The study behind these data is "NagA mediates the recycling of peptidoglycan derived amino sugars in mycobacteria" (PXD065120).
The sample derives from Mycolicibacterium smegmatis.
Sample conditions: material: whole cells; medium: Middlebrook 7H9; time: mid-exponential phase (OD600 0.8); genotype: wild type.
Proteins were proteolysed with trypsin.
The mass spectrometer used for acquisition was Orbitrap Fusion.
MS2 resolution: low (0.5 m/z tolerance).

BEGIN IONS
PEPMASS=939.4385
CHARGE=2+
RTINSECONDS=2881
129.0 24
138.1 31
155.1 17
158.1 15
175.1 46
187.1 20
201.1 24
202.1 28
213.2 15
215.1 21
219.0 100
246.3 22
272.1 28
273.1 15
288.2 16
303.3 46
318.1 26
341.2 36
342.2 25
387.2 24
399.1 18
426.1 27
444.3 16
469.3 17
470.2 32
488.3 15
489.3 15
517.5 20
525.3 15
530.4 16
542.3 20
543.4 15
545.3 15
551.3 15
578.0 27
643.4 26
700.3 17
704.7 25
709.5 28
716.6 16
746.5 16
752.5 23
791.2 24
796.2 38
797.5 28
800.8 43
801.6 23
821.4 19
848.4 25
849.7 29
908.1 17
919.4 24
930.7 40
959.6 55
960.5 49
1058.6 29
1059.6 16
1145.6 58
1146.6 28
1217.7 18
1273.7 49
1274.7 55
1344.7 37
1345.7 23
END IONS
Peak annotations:
175.1 y1 +R
246.3 y2 +A
551.3 y5 +AYA
709.5 y7 +AS
796.2 y8 +S
959.6 y9 +Y
1058.6 y10 +V
1145.6 y11 +S
1273.7 y13 +GA
1344.7 y14 +A
219.0 b2 +AM(ox)
318.1 b3 +V
919.4 b10
158.1 y1-NH3
201.1 b2-H2O
387.2 b4-H2O
930.7 precursor-H2O²⁺
1059.6 y10 isotope
1146.6 y11 isotope
1345.7 y14 isotope
Call: AM(ox)VSEAGASVYSASAYAAR
Posterior probability: 0.99
Error: -0.0 ppm
Intensity explained: 40%
Observed mass: 1876.862 Da
Residues whose order the peaks leave open: A1-M2, S4-E5, G7-A8, A13-S14, A15-A17